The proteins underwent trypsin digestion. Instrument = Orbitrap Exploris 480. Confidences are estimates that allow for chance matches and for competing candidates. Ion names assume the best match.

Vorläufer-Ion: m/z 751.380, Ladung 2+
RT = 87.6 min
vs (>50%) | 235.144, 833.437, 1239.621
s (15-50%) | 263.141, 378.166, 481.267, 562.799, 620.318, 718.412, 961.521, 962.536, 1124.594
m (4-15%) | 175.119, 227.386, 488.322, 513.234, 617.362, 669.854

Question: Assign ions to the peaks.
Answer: y1 at 175.119 | a2 at 235.144 | b2 at 263.141 | b3 at 378.166 | y8 2+ at 481.267 | y4 at 488.322 | y9 2+ at 562.799 | y5 at 617.362 | y10 2+ at 620.318 | y11 2+ at 669.854 | y6 at 718.412 | y7 at 833.437 | y8 at 961.521 | y9 at 1124.594 | y10 at 1239.621

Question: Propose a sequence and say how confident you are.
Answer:
  YVDYKDTELLSR 99%

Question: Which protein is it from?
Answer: Small ribosomal subunit protein bS18 (rpsR, Q04JL0), residues 25 to 36.

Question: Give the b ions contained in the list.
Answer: b2 and b3.